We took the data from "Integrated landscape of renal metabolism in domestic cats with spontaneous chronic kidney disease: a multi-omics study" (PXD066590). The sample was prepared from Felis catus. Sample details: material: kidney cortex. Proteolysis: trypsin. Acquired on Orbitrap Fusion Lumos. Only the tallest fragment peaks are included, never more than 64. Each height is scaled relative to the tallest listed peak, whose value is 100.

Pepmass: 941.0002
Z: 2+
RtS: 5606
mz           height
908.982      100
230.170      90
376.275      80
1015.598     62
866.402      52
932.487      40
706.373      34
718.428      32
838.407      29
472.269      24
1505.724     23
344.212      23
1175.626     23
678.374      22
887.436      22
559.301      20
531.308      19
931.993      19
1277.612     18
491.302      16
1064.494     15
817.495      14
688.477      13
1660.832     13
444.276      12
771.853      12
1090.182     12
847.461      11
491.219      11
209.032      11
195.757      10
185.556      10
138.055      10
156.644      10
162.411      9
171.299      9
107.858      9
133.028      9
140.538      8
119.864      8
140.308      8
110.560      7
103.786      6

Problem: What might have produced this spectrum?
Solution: [TMT6plex]-NQSFC[Carbamidomethyl]PTVNLDK[TMT6plex] (confidence 99%)

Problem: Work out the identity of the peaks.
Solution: intact tag at 230.170, y1 at 376.275, y7 at 1015.598, b5 at 866.402, p-NH3++ at 932.487, b4 at 706.373, y4 at 718.428, a5 at 838.407, b2 at 472.269, b11 at 1505.724, b1 at 344.212, y8 at 1175.626, a4 at 678.374, b3 at 559.301, a3 at 531.308, p-H2O++ at 931.993, b9 at 1277.612, y2 at 491.302, b7 at 1064.494, y5 at 817.495, a2 at 444.276

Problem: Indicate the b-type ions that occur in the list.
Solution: b1, b2, b3, b4, b5, b7, b9 and b11.